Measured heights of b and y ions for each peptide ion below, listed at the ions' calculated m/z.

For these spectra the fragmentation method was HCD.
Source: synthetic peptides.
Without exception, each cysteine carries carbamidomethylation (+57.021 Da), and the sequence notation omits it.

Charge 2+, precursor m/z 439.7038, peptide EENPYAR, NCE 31
175.119:14 [y1]; 246.156:27 [y2]; 253.640:47 [y4(2+)]; 259.092:9 [b2]; 310.661:2 [y5(2+)]; 409.219:25 [y3];
506.272:100 [y4]; 620.315:43 [y5]; 749.358:4 [y6]

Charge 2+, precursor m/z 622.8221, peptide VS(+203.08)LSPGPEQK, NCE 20
147.113:3 [y1]; 275.171:4 [y2]; 390.187:9 [b2]; 428.232:20 [y8(2+)]; 503.271:4 [b3]; 590.303:12 [b4];
655.341:100 [y6]; 742.373:48 [y7]; 855.457:36 [y8]

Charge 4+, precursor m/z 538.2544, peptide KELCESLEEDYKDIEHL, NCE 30
132.102:46 [y1]; 258.145:8 [b2]; 269.161:19 [y2]; 330.655:7 [b5(2+)]; 371.229:29 [b3]; 374.171:11 [b6(2+)];
377.708:4 [y6(2+)]; 398.203:5 [y3]; 459.240:35 [y7(2+)]; 468.561:5 [y11(3+)]; 497.572:3 [y12(3+)]; 511.287:4 [y4];
516.753:13 [y8(2+)]; 531.260:35 [b4]; 581.275:33 [y9(2+)]; 626.314:14 [y5]; 645.796:100 [y10(2+)]; 660.302:30 [b5];
702.338:74 [y11(2+)]; 745.854:46 [y12(2+)]; 747.334:31 [b6]; 754.409:5 [y6]; 810.375:5 [y13(2+)]; 860.418:5 [b7];
917.473:7 [y7]; 1032.500:4 [y8]

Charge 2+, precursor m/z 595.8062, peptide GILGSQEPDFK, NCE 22
147.113:4 [y1]; 171.113:25 [b2]; 284.197:20 [b3]; 294.181:10 [y2]; 341.218:7 [b4]; 425.701:3 [y7(2+)];
428.250:4 [b5]; 454.211:1 [y8(2+)]; 506.261:22 [y4]; 510.753:100 [y9(2+)]; 556.309:3 [b6]; 567.295:2 [y10(2+)];
635.304:10 [y5]; 685.352:8 [b7]; 763.362:9 [y6]; 850.394:16 [y7]; 897.431:3 [b9]; 907.416:66 [y8];
1020.500:24 [y9]; 1044.500:3 [b10]